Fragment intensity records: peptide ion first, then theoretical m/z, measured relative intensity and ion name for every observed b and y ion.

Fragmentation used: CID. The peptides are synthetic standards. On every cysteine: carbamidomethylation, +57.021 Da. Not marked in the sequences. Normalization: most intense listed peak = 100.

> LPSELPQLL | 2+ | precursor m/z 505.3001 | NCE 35
211.1441	1	b2+
245.1860	39	y2+
298.1761	2	b3+
373.2445	3	y3+
427.2187	10	b4+
470.2973	99	y4+
540.3028	93	b5+
583.3813	2	y5+
637.3555	2	b6+
712.4240	1	y6+
765.4141	91	b7+
799.4560	2	y7+
878.4982	100	b8+
896.5088	3	y8+

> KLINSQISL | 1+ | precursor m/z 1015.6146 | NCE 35
332.2180	1	y3+
355.2704	3	b3+
460.2766	1	y4+
469.3133	4	b4+
547.3086	1	y5+
556.3453	16	b5+
661.3515	1	y6+
684.4039	24	b6+
774.4356	3	y7+
797.4880	100	b7+
884.5200	37	b8+
887.5197	2	y8+

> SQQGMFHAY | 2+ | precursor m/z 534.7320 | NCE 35
182.0812	11	y1+
216.0979	54	b2+
253.1183	6	y2+
269.1264	1	y4++
334.6467	1	y5++
344.1565	16	b3+
363.1574	1	y6++
390.1772	28	y3+
401.1779	5	b4+
408.6765	2	b7++
427.1867	14	y7++
444.1951	29	b8++
491.2160	5	y8++
537.2456	2	y4+
668.2861	12	y5+
679.2868	6	b6+
725.3076	83	y6+
816.3458	8	b7+
853.3661	100	y7+
887.3829	11	b8+

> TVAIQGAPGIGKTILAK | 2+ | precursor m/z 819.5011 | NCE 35
272.1605	7	b3+
331.2340	4	y3+
385.2445	4	b4+
422.2867	3	y8++
444.3181	3	y4+
499.3239	5	y10++
513.3031	7	b5+
545.3657	5	y5+
547.3218	3	b12++
563.3531	5	y12++
570.3246	4	b6+
627.3824	12	y13++
641.3617	8	b7+
654.3877	11	b14++
673.4607	8	y6+
683.9245	23	y14++
710.9297	6	b15++
719.4431	34	y15++
730.4822	15	y7+
738.4145	6	b8+
746.4483	11	b16++
795.4359	5	b9+
843.5662	4	y8+
900.5877	6	y9+
908.5200	9	b10+
965.5414	3	b11+
997.6404	100	y10+
1068.6776	15	y11+
1093.6365	5	b12+
1125.6990	46	y12+
1194.6841	3	b13+
1253.7576	15	y13+
1307.7682	5	b14+
1366.8417	2	y14+
1420.8522	6	b15+
1437.8788	4	y15+
1491.8893	5	b16+

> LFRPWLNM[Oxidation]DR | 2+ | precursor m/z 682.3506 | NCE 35
261.1598	6	b2+
290.1459	4	y2+
332.6578	1	y5++
407.2421	1	b6++
417.2609	65	b3+
437.1813	2	y3+
464.2636	1	b7++
474.2238	7	y7++
514.3137	2	b4+
537.7813	3	b8++
551.2242	10	y4+
552.2744	5	y8++
595.2948	4	b9++
625.8086	5	y9++
664.3083	33	y5+
700.3929	6	b5+
813.4770	18	b6+
850.3876	3	y6+
927.5200	9	b7+
947.4404	100	y7+
1074.5553	4	b8+
1103.5415	2	y8+
1189.5823	68	b9+

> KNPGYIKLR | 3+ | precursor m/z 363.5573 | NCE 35
170.6026	1	b3++
175.1190	8	y1+
199.1133	2	b4++
208.6526	4	y3++
243.1452	3	b2+
265.1947	8	y4++
288.2030	20	y2+
337.1870	6	b6++
340.1979	3	b3+
375.2371	8	y6++
397.2194	3	b4+
401.2345	3	b7++
416.2980	26	y3+
423.7634	100	y7++
457.7766	6	b8++
480.7849	62	y8++
529.3820	6	y4+
560.2827	6	b5+
673.3668	2	b6+
692.4454	2	y5+
749.4669	2	y6+
801.4617	1	b7+
846.5196	1	y7+

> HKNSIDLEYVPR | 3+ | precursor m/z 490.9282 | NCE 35
175.1190	2	y1+
186.1237	1	y3++
190.6057	1	b3++
234.1217	1	b4++
266.1612	2	b2+
267.6554	11	y4++
272.1717	25	y2+
290.6637	2	b5++
332.1767	2	y5++
348.1772	25	b6++
371.2401	27	y3+
380.2041	3	b3+
388.7187	8	y6++
404.7192	26	b7++
446.2322	9	y7++
467.2361	3	b4+
469.2405	41	b8++
534.3035	100	y4+
546.2902	1	y9++
550.7722	10	b9++
580.3202	8	b5+
600.3064	4	b10++
603.3117	1	y10++
648.8328	1	b11++
663.3461	50	y5+
667.3591	2	y11++
695.3471	14	b6+
776.4301	17	y6+
808.4312	5	b7+
891.4570	13	y7+
937.4738	3	b8+
1004.5411	1	y8+
1091.5731	1	y9+
1100.5371	1	b9+
1205.6161	1	y10+

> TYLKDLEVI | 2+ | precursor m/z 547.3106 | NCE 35
231.1703	17	y2+
265.1183	29	b2+
311.1658	1	b5++
360.2129	5	y3+
367.7078	1	b6++
378.2024	8	b3+
415.2551	1	y7++
432.2291	10	b7++
481.7633	100	b8++
496.7868	1	y8++
506.2973	5	b4+
588.3239	1	y5+
621.3243	2	b5+
716.4189	15	y6+
734.4083	12	b6+
829.5029	59	y7+
863.4509	67	b7+
962.5193	83	b8+
992.5663	1	y8+

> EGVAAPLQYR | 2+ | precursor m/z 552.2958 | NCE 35
175.1190	1	y1+
187.0713	2	b2+
286.1397	6	b3+
338.1823	5	y2+
357.1768	3	b4+
374.2110	1	y6++
428.2140	19	b5+
459.2638	3	y8++
466.2408	2	y3+
487.7745	1	y9++
525.2667	1	b6+
579.3250	1	y4+
638.3508	1	b7+
676.3777	100	y5+
747.4148	18	y6+
766.4094	1	b8+
818.4519	23	y7+
917.5203	1	y8+
929.4727	1	b9+
974.5418	1	y9+

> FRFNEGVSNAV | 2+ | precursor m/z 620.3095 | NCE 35
189.1234	2	y2+
303.1663	2	y3+
304.1768	4	b2+
376.1797	1	b6++
390.1983	13	y4+
425.7140	1	b7++
451.2452	1	b3+
469.2299	3	b8++
489.2667	1	y5+
526.2514	6	b9++
546.2882	4	y6+
561.7700	100	b10++
565.2881	4	b4+
675.3308	2	y7+
694.3307	6	b5+
751.3522	1	b6+
789.3737	1	y8+
850.4206	31	b7+
936.4421	5	y9+
937.4526	6	b8+
1051.4956	5	b9+
1092.5432	1	y10+
1122.5327	1	b10+

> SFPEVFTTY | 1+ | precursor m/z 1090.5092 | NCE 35
332.1605	1	b3+
384.1765	1	y3+
461.2031	2	b4+
531.2449	5	y4+
560.2715	16	b5+
630.3134	6	y5+
707.3399	25	b6+
759.3560	1	y6+
808.3876	21	b7+
856.4087	100	y7+
909.4352	33	b8+
1003.4771	1	y8+

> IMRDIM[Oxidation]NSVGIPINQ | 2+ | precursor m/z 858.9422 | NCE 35
245.1318	1	b2+
261.1194	4	y2+
374.2034	1	y3+
401.2329	1	b3+
471.2562	66	y4+
489.2308	1	b8++
516.2599	1	b4+
567.2758	1	b10++
584.3402	2	y5+
623.8177	1	b11++
629.3439	1	b5+
641.3617	6	y6+
672.3441	1	b12++
728.8862	2	b13++
740.4301	3	y7+
776.3793	5	b6+
785.9077	4	b14++
802.4001	1	y14++
827.4622	6	y8+
890.4222	3	b7+
941.5051	2	y9+
977.4543	2	b8+
1076.5227	14	b9+
1088.5405	1	y10+
1133.5442	2	b10+
1201.6245	1	y11+
1246.6283	100	b11+
1316.6515	1	y12+
1343.6810	1	b12+
1456.7650	4	b13+
1472.7526	1	y13+
1570.8080	1	b14+